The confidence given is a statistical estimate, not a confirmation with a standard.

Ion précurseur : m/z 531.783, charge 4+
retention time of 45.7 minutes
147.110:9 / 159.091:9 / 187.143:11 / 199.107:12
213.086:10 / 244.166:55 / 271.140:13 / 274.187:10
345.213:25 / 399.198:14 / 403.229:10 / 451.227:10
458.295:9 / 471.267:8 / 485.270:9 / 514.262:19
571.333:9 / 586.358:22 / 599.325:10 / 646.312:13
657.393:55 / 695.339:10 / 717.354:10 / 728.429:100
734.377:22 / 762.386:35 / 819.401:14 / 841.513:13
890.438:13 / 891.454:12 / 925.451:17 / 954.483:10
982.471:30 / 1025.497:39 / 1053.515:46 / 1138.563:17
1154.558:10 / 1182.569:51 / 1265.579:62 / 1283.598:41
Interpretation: RKADAGYYGAETIAAQLTPK - 99%
Share of listed intensity explained: 65%
Protein: Aminomethyltransferase (SMACR_04291, A0A8S9A1M3)
Measured neutral mass: 2123.103 Da
Residues whose order the peaks leave open: R1-D4, A5-G6, E11-T12
Fragment annotation: 147.110 -> y1; 244.166 -> y2; 345.213 -> y3; 458.295 -> y4; 586.358 -> y5; 657.393 -> y6; 728.429 -> y7; 841.513 -> y8; 471.267 -> b4; 599.325 -> b6; 762.386 -> b7; 925.451 -> b8; 982.471 -> b9; 1053.515 -> b10; 1283.598 -> b12; 1265.579 -> b12-H2O; 571.333 -> a6; 954.483 -> a9; 199.107 -> int(TP); 271.140 -> int(AAQ)

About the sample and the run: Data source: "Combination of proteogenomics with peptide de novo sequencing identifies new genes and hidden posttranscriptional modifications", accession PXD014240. Species: Sordaria macrospora. Proteogenomics study refining the genome annotation of the model fungus Sordaria macrospora by combining database searches, six-frame translation and de novo peptide sequencing. Wild-type mycelium was grown in different media (BMM, CM, SWG) and for different times (2 to 7 days) to cover developmental and physiological states, including detection of A-to-I RNA editing events. Recorded for this sample: strain: R19027 (wild type); genotype: wild type; genome: PRJNA391581; material: mycelium; time: 7 days; medium: BMM liquid medium; method: trypsin digestion, pH 8. The proteins underwent trypsin digestion.